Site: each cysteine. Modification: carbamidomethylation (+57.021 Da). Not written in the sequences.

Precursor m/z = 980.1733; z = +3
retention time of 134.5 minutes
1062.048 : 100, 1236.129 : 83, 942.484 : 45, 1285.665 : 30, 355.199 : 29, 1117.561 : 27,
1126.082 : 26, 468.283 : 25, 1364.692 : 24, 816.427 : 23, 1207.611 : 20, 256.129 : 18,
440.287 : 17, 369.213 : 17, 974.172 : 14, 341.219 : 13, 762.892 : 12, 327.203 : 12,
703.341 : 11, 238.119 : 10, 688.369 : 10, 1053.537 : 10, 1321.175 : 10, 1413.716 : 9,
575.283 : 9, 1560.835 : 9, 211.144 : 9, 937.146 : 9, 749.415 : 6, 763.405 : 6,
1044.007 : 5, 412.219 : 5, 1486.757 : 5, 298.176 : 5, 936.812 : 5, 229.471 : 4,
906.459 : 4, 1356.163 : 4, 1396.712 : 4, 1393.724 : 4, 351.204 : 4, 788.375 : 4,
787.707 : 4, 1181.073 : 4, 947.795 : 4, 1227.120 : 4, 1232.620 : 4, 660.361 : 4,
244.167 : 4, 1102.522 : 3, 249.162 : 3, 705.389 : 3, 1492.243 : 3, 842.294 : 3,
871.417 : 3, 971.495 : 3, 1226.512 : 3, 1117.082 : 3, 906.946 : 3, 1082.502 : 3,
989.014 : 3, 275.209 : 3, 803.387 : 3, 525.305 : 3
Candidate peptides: {"IPSAVGYQPTLATDMGTMQERITTTKK": "firm, 99%"}
Mass error: +1.4 ppm | Matched intensity: 82% | Cleavages seen: 13 of 26 | Precursor neutral mass: 2937.498 Da
Marked peaks: y19²⁺ at 1062.05; y22²⁺ at 1236.13; y26³⁺ at 942.48; y23²⁺ at 1285.67; PSAV internal at 355.20; y20-NH3²⁺ at 1117.56; y20²⁺ at 1126.08; b5 at 468.28; y25²⁺ at 1364.69; b8 at 816.43; y21²⁺ at 1207.61; PSA internal at 256.13; a5 at 440.29; b4 at 369.21; prec-H2O³⁺ at 974.17; a4 at 341.22; y13²⁺ at 762.89; PSA-H2O internal at 238.12; b7 at 688.37; y19-NH3²⁺ at 1053.54; y24²⁺ at 1321.18; PSAVGY internal at 575.28; b2 at 211.14; PSAVG internal at 412.22; b3 at 298.18; y16²⁺ at 906.46; y25-NH3²⁺ at 1356.16; b26²⁺ at 1396.71; b4-H2O at 351.20; b22²⁺ at 1181.07; y22-H2O²⁺ at 1227.12; y11-NH3²⁺ at 660.36; y20-H2O²⁺ at 1117.08; y2 at 275.21; b6 at 525.31

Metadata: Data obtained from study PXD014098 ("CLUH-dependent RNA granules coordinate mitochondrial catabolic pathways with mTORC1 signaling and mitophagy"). The specimen is from Mus musculus. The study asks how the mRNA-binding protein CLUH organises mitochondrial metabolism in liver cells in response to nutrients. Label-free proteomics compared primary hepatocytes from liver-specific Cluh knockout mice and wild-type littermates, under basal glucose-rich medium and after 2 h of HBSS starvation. Conditions of this sample: material: primary hepatocytes; genotype: liver-specific Cluh knockout. Proteins were digested with trypsin. The mass spectrometer used was Q Exactive, with HCD as the fragmentation method.